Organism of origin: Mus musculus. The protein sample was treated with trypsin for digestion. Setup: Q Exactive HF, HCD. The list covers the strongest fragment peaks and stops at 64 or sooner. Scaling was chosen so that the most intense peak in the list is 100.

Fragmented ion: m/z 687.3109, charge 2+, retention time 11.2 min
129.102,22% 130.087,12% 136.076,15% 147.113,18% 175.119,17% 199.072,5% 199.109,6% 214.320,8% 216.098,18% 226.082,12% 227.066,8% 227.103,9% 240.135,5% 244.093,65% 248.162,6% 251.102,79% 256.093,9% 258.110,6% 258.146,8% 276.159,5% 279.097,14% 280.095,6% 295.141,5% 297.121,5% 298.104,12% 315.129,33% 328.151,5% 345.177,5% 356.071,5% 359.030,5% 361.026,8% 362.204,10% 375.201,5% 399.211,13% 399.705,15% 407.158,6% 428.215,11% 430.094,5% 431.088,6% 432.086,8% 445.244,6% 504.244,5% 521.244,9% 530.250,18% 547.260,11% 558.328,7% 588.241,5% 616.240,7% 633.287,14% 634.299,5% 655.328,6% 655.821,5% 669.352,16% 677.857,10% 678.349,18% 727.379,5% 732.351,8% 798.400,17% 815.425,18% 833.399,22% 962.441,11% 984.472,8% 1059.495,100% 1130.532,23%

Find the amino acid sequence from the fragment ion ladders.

Precursor (2+) at m/z 687.3109: neutral mass 1372.607 Da.

y series | from C-terminus | start H2O + H+ (19.018):
y1 175.119: +156.101 = R
y3 375.201: +200.082 = possibly A + E
y4 504.244: +129.043 = E
y5 633.287: +129.043 = E
y6 732.351: +99.064 = V
y7 833.399: +101.048 = T
y8 962.441: +129.042 = E
y9 1059.495: +97.054 = P
y10 1130.532: +71.037 = A
Step from the final y ion to the whole peptide (MH+): 243.08 = possibly D + Q, or E + N, or G + W

Here is the b series, read from the N-terminus and starting from a proton (1.007):
b2 244.093: +243.086 = possibly D + Q, or E + N, or G + W
b3 315.129: +71.036 = A

Reading, N- to C-terminus: (243.086 Da)APETVEE(200.082 Da)R (unresolved stretches are given as masses).

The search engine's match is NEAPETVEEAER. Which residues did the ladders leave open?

243.086: NE, 243.086 by calculation
200.082: AE, 200.080 by calculation
Peptide mass: 1372.611 Da (calculated).

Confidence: 99%
Annotated peaks: y1 175.119; y3 375.201; y4 504.244; y5 633.287; y6 732.351; y7 833.399; y8 962.441; y9 1059.495; y9++ 530.250; y10 1130.532; b2 244.093; b3 315.129; y9-H2O++ 521.244; b2-H2O 226.082; b2-NH3 227.066; b3-H2O 297.121; b3-NH3 298.104; a2 216.098; internal-PE-CO 199.109; internal-PE 227.103; internal-PET 328.151